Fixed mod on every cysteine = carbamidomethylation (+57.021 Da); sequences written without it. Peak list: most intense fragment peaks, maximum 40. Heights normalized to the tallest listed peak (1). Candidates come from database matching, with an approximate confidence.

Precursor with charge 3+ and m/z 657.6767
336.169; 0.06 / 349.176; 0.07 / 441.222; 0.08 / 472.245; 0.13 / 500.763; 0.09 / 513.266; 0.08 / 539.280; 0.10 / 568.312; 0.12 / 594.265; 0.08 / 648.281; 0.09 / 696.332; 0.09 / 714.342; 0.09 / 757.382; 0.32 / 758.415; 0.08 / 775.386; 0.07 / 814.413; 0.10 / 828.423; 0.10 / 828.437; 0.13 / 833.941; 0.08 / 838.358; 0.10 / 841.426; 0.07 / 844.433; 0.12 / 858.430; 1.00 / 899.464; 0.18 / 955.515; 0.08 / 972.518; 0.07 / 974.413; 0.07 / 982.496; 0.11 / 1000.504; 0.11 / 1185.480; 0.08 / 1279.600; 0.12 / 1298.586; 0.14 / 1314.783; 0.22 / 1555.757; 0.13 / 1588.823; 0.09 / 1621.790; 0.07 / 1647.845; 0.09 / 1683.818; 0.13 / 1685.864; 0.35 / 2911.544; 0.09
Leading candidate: GTKPPSPYATITVGETSHK (0.90)
Modifications: none
Mass error: -1.3 ppm
Matched intensity: 47%
Bond coverage: 8 of 18
From protein: Extended synaptotagmin-1 (Esyt1, Q3U7R1)
Protein positions: 802-820
Peak labels:
441.222  b9-H2O²⁺
472.245  y4
500.763  b10²⁺
568.312  b6
757.382  y7
828.423  b8
833.941  y16-H2O²⁺
844.433  b17²⁺
858.430  y8
899.464  b9
972.518  a10
982.496  b10-H2O
1000.504  b10

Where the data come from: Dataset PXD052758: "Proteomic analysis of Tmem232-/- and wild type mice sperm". Organism: Mus musculus. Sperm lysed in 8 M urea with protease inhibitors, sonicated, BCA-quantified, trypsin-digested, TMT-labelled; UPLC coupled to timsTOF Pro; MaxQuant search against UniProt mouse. The proteins underwent trypsin digestion. Instrument = timsTOF Pro. Fragment m/z values are singly charged equivalents where a charge could be assigned, and as recorded otherwise.